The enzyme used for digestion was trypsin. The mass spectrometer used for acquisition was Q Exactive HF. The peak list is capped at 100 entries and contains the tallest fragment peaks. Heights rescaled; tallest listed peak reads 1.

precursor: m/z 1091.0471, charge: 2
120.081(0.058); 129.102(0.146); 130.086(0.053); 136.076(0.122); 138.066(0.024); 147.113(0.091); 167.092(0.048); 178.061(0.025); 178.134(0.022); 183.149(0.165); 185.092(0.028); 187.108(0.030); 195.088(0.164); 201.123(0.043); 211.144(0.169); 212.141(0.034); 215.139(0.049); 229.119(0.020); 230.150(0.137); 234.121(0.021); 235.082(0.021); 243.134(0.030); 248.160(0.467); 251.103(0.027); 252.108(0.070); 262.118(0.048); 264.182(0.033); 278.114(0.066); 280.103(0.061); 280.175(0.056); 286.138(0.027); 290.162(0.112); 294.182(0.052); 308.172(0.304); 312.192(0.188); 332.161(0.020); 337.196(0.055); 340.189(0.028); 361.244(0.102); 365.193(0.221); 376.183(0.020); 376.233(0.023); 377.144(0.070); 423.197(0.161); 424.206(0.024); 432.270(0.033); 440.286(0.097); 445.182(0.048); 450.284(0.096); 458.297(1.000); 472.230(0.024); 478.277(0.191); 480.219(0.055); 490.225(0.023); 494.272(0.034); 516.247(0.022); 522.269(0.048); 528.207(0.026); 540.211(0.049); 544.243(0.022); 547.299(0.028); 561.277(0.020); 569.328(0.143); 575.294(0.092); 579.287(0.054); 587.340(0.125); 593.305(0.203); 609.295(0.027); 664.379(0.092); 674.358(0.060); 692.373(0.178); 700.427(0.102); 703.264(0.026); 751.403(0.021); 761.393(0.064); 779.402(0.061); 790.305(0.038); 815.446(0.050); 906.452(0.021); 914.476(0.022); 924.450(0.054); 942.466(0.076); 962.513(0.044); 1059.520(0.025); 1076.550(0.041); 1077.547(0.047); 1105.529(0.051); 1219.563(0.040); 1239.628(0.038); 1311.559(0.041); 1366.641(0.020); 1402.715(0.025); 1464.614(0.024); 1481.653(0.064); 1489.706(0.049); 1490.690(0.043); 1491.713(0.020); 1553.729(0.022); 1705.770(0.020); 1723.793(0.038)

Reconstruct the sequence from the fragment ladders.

The precursor is at m/z 1091.0471, its charge is 2+, and its neutral mass is 2180.080 Da.

y-ion ladder, read starting at the C-terminus, from H2O plus a proton (19.018):
y1 147.113: +128.095 = K
y2 248.160: +101.047 = T
y3 361.244: +113.084 = L/I
y4 458.297: +97.053 = P
y5 587.340: +129.043 = E
y6 700.427: +113.087 = L/I
y7 815.446: +115.019 = D
y8 962.513: +147.067 = F
y9 1076.550: +114.037 = N
y10 1239.628: +163.078 = Y
y12 1489.706: +250.078 = a gap (could be C + F, or S + Y, in either order)
Whole peptide (MH+) minus the last y ion: 691.38 = a stretch that the mass alone does not identify

b ladder as read from the N-terminus, with a proton (1.007) as the base:
b(n) 308.172: +307.165 = a stretch that the mass alone does not identify
b(n) 365.193: +57.021 = G
b(n) 478.277: +113.084 = L/I
b(n) 593.305: +115.028 = D
b(n) 692.373: +99.068 = V
b(n) 779.402: +87.029 = S
b(n) 942.466: +163.064 = Y
b(n) 1105.529: +163.063 = Y
b(n) 1219.563: +114.034 = N
b(n) 1366.641: +147.078 = F
b(n) 1481.653: +115.012 = D
b(n) 1723.793: +242.140 = a gap (could be E + L/I, or K + N, in either order)

Result: {307.165}GLDVSYYNFDLEPLTK, incomplete where a mass is shown. I and L are not distinguished.

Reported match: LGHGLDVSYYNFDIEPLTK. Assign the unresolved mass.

Gap 307.165 -> LGH (307.164)
The peptide's calculated mass is 2180.079 Da.

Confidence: high
Identified fragments: 458.297 y4, 248.160 y2, 308.172 b3, 365.193 b4, 593.305 b6, 478.277 b5, 312.192 PLT internal, 692.373 b7, 211.144 PL internal, 183.149 PL-CO internal, 195.088 GH internal, 423.197 HGLD internal, 129.102 y1-H2O, 569.328 y5-H2O, 230.150 y2-H2O, 587.340 y5, 136.076 immonium Y, 290.162 b3-H2O, 700.427 y6, 361.244 y3, 440.286 y4-H2O, 450.284 a5, 664.379 a7, 575.294 b6-H2O, 147.113 y1, 942.466 b9, 377.144 NFD internal, 252.108 GHG internal, 278.114 YN internal, 1481.653 b13, 761.393 b8-H2O, 779.402 b8, 674.358 b7-H2O, 120.081 immonium F, 280.175 a3, 337.196 a4, 924.450 b9-H2O, 130.086 y1-NH3, 294.182 PLT-H2O internal, 1105.529 b10, 815.446 y7, 1489.706 y12, 215.139 LT internal, 540.211 YNFD internal, 167.092 GH-CO internal, 262.118 NF internal, 1077.547 y9 M+1, 962.513 y8, 201.123 LD-CO internal, 1076.550 y9, 1219.563 b11, 1723.793 b15, 1239.628 y10, 187.108 VS internal, 243.134 IE internal, 340.189 IEP internal, 251.103 SY internal, 286.138 GLD internal, 528.207 SYYN internal, 914.476 a9, 234.121 NF-CO internal, 1366.641 b12, 1705.770 b15-H2O, 376.183 FDI internal, 229.119 LD internal